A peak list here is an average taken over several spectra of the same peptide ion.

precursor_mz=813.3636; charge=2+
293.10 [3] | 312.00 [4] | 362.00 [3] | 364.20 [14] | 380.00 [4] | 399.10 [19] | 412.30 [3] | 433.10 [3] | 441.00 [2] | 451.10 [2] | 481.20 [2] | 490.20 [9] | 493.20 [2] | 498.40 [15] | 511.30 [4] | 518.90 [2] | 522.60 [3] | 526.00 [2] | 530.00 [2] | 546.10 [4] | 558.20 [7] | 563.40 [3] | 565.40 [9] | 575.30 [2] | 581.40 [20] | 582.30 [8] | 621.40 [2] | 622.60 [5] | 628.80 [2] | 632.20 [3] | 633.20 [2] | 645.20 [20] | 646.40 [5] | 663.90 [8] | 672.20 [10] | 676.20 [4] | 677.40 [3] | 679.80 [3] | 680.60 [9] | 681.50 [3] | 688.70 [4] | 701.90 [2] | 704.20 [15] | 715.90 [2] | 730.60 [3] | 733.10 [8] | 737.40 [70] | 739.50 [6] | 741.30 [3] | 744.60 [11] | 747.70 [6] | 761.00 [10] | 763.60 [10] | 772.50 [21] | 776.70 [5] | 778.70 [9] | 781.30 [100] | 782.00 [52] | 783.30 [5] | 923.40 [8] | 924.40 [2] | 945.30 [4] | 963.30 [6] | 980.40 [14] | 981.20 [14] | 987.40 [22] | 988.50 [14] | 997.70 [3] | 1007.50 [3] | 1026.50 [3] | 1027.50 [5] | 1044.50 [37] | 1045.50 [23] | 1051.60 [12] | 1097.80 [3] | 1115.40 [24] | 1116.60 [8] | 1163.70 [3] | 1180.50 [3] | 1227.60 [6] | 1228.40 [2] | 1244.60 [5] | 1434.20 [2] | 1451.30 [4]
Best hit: MSYEAGWGVM(+15.99)VSHR
Confidence: 99%
Mods: oxidation on M10
Formula: C70H104N20O21S2
Calculated monoisotopic mass: 1624.7126 Da
Matched intensity: 32%
Protein match: Enolase 1-1 (eno101, P40370)
Protein positions: 361-374
Taxon: Schizosaccharomyces pombe
Stretches of unproven order: M1-S2, W7-V9, H13-R14
Explained peaks:
m/z 312.00: y2+
m/z 364.20: b3-H2O+
m/z 399.10: y3+
m/z 481.20: y4-NH3+
m/z 493.20: b4-H2O+
m/z 498.40: y4+
m/z 511.30: b4+
m/z 558.20: y10++
m/z 645.20: y5+
m/z 704.20: y12++
m/z 783.30: y7-H2O+
m/z 963.30: b9-H2O+
m/z 981.20: b9+
m/z 987.40: y8+
m/z 988.50: y8+ isotope
m/z 1026.50: y9-H2O+
m/z 1044.50: y9+
m/z 1045.50: y9+ isotope
m/z 1115.40: y10+
m/z 1116.60: y10+ isotope
m/z 1244.60: y11+

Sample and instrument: Organism of origin: Schizosaccharomyces pombe. Fragmented by CID. Low-resolution MS/MS; allow 0.5 m/z on fragment masses.